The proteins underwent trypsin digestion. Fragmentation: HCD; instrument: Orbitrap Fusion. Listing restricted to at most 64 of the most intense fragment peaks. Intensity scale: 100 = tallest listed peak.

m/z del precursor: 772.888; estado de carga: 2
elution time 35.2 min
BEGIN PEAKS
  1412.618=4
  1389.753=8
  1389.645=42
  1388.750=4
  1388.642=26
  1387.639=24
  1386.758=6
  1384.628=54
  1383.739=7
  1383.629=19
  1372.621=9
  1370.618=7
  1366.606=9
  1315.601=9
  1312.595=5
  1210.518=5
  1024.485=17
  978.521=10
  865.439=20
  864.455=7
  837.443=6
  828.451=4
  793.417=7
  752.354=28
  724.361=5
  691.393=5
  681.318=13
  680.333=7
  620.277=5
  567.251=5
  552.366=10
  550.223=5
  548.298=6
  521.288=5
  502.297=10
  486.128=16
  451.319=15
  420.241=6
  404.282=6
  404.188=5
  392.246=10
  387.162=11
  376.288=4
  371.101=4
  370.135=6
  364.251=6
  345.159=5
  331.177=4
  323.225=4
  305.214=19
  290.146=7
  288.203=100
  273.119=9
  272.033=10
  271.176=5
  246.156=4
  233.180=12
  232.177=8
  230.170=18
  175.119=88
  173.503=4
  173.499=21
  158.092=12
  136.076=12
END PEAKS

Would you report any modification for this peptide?
Yes. Present: a TMTpro tag on the N-terminus and carbamidomethylation on C3.

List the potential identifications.
* (tmtpro)-SEC(cam)AILYNDR, probability 99%

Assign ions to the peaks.
136.076 -> imm. Y, 158.092 -> y1-NH3, 175.119 -> y1, 273.119 -> y2-NH3, 290.146 -> y2, 305.214 -> intact tag, 345.159 -> internal-C(cam)AI, 364.251 -> a1, 387.162 -> y3-NH3, 392.246 -> b1, 404.188 -> y3, 521.288 -> b2, 550.223 -> y4-NH3, 567.251 -> y4, 680.333 -> y5, 681.318 -> b3, 724.361 -> a4, 752.354 -> b4, 793.417 -> y6, 837.443 -> a5, 864.455 -> y7, 865.439 -> b5, 978.521 -> b6, 1024.485 -> y8

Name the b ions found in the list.
b1, b2, b3, b4, b5 and b6.

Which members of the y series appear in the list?
y1, y2, y3, y4, y5, y6, y7 and y8.

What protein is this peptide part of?
Dual specificity calcium/calmodulin-dependent 3',5'-cyclic nucleotide phosphodiesterase 1B (Pde1b, Q01066), residues 279 to 288.

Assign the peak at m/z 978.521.
Peak at m/z 978.521, assigned b6: the first 6 residues (SECAIL), charge 1+.